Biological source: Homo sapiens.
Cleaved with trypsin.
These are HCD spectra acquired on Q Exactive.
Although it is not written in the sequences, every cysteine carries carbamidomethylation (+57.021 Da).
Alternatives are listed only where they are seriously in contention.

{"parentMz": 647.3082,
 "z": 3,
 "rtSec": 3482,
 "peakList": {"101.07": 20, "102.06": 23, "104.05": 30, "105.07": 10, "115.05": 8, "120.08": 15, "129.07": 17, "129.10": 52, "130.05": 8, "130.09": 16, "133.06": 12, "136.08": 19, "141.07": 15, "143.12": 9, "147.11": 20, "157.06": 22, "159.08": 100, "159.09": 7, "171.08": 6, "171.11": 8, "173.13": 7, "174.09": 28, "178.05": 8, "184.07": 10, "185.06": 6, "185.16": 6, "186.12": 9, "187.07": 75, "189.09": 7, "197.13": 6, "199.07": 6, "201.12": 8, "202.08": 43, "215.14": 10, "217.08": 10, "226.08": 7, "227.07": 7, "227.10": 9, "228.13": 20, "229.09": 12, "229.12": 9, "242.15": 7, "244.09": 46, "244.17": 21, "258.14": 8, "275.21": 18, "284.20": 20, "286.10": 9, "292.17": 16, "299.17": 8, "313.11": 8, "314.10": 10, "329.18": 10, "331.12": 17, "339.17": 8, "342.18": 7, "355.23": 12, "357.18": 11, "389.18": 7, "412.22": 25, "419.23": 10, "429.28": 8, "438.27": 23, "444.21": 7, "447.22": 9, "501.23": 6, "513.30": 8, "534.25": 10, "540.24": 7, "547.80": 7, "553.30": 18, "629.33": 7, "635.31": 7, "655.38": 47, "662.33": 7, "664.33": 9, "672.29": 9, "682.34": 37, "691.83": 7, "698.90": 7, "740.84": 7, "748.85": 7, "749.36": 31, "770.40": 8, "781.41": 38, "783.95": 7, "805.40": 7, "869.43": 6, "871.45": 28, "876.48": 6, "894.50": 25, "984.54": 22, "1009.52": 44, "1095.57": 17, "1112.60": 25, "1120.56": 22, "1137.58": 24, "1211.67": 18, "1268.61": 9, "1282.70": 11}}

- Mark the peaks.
  147.11: y1, 275.21: y2, 438.27: y3, 553.30: y4, 682.34: y5, 781.41: y6, 894.50: y7, 1009.52: y8, 1137.58: y9, 1268.61: y10, 691.83: y11^2, 748.85: y12^2, 805.40: y13^2, 202.08: b2, 331.12: b3, 444.21: b4, 672.29: b6, 129.10: y1-18, 130.09: y1-17, 664.33: y5-18, 876.48: y7-18, 1120.56: y9-17, 184.07: b2-18, 185.06: b2-17, 313.11: b3-18, 314.10: b3-17, 540.24: b5-18, 174.09: a2, 339.17: int. ELN-18, 342.18: int. LNN, 357.18: int. ELN, 101.07: Q immonium, 102.06: E immonium, 104.05: M immonium, 136.08: Y immonium

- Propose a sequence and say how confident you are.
    NSELNNMQDLVEDYKK (confidence 99%)